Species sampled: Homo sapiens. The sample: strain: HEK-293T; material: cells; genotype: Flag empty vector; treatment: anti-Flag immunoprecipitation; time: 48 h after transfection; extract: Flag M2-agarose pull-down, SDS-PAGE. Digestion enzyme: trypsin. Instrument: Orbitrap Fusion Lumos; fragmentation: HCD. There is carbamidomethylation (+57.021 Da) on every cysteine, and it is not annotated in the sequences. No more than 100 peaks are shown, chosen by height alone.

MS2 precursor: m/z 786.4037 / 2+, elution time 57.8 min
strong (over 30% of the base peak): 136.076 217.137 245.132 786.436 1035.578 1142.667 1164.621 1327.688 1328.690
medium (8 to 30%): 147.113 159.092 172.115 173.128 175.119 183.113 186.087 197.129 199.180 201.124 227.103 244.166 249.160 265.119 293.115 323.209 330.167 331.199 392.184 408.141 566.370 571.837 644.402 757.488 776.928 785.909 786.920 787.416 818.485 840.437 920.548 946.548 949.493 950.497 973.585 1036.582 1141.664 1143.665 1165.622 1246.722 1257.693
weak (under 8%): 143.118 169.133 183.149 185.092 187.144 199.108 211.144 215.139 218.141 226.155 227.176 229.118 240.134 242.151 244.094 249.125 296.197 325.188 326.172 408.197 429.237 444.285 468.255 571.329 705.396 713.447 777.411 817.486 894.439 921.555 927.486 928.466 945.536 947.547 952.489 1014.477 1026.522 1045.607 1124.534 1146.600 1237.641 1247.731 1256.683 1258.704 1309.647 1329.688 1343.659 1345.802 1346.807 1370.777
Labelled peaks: 136.076 immonium Y; 147.113 y1; 217.137 a2; 218.141 a2 13C; 226.155 y2-H2O; 244.166 y2; 245.132 b2; 331.199 y3; 392.184 internal DYI; 408.141 internal YED; 408.197 b3; 444.285 y4; 644.402 y6; 757.488 y7; 777.411 p-H2O++; 920.548 y8; 921.555 y8 13C; 1035.578 y9; 1036.582 y9 13C; 1146.600 y10-H2O; 1164.621 y10; 1165.622 y10 13C; 1327.688 y11; 1328.690 y11 13C; 1329.688 y11 13C2
Top hit: MIYEDYISILSPK
Certainty: firm
Chemical formula: C73H114N14O22S
Precursor error: -1.5 ppm
Backbone bonds with an ion: 10 of 12